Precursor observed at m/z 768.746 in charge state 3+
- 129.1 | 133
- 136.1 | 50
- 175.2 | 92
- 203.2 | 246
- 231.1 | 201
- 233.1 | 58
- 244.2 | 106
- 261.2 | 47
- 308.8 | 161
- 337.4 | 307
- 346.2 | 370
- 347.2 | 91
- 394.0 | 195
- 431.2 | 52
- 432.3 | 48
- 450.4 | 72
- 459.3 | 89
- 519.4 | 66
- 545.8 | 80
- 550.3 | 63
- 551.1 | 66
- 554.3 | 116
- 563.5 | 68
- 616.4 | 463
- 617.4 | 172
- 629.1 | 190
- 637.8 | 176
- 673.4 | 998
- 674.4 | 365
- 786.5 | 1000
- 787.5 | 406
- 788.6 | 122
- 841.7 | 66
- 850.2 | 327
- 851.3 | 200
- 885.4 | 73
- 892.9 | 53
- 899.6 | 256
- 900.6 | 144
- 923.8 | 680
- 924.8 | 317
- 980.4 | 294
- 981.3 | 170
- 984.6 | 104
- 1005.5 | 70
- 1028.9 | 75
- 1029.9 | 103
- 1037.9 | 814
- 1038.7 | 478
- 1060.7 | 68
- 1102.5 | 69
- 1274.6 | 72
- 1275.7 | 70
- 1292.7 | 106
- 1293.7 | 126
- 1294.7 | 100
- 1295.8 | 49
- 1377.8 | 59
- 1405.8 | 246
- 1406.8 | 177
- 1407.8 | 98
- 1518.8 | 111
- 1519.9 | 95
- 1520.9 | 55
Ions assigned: y1 = 175.2, y4 = 519.4, y5 = 616.4, y5²⁺ = 308.8, y6 = 673.4, y6²⁺ = 337.4, y7 = 786.5, y7²⁺ = 394.0, y8 = 899.6, y8²⁺ = 450.4, y10²⁺ = 550.3, y15²⁺ = 850.2, y16²⁺ = 923.8, y17²⁺ = 980.4, y18²⁺ = 1037.9, b2 = 231.1, b3 = 346.2, b4 = 459.3, b8 = 1005.5, b11 = 1292.7, b12 = 1405.8, b13 = 1518.8, b11-H2O = 1274.6, b11-H2O²⁺ = 637.8, a2 = 203.2, a4 = 431.2, a12 = 1377.8, y5+i = 617.4, y6+i = 674.4, y7+i = 787.5, y8+i = 900.6, b11-H2O+i = 1275.7, b12+i = 1406.8, b13+i = 1519.9
Possible identities:
1. TEDLFENRLSSLIIGPSKER (0.99)
Modified residues: none; Formula: C100H166N28O34; Calculated monoisotopic mass: 2303.2121 Da; Share of listed intensity explained: 73%; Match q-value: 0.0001; Protein match: La-related protein 4B (LARP4B, Q92615); Location: 546-565; Order not fixed by the main ion series: T1-E2, E6-R8, L9-S10, S17-E19

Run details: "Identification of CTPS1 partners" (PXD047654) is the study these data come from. The sample originates from Homo sapiens. Conditions of this sample: strain: HEK293T; material: cells; extract: GFP-Trap immunoprecipitate, on-bead tryptic digest. Proteins were proteolysed with trypsin. Instrument = Orbitrap Fusion; fragmentation = HCD. Fragments were measured at unit resolution, so match them within 0.5 m/z.